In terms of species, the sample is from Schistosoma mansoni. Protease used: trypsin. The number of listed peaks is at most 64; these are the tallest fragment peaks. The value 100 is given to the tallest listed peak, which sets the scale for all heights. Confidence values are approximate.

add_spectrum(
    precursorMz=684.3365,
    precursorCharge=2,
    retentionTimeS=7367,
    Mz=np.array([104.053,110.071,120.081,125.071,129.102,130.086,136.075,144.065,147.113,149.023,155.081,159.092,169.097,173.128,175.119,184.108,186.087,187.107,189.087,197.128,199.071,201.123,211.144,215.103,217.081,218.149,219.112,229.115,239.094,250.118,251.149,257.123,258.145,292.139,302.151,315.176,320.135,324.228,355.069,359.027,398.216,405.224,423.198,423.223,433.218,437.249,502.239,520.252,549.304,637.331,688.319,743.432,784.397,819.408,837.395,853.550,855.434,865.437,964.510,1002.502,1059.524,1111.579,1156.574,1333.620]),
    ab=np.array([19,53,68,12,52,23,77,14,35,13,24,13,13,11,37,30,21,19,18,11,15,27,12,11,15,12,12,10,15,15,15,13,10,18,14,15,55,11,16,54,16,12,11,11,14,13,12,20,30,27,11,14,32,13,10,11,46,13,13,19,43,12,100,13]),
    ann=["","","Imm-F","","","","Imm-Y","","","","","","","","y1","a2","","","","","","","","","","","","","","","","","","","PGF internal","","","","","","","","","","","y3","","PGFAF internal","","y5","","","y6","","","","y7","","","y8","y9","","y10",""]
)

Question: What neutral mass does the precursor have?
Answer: 1366.658 Da = 2 × (m/z − 1.00728).

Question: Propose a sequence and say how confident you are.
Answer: {"NPPGFAFAEYVR": "fairly high, 90%"}

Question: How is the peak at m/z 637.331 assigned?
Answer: The ion observed at m/z 637.331 is y5. It represents the last 5 residues (AEYVR), charge 1+.

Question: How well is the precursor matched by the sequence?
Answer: Expected m/z 684.3408; deviation -6.2 ppm.

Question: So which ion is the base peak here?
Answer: Assignment for m/z 1156.574: y10, i.e. the last 10 residues (PGFAFAEYVR), charge 1+.

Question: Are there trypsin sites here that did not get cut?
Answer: Count: 0.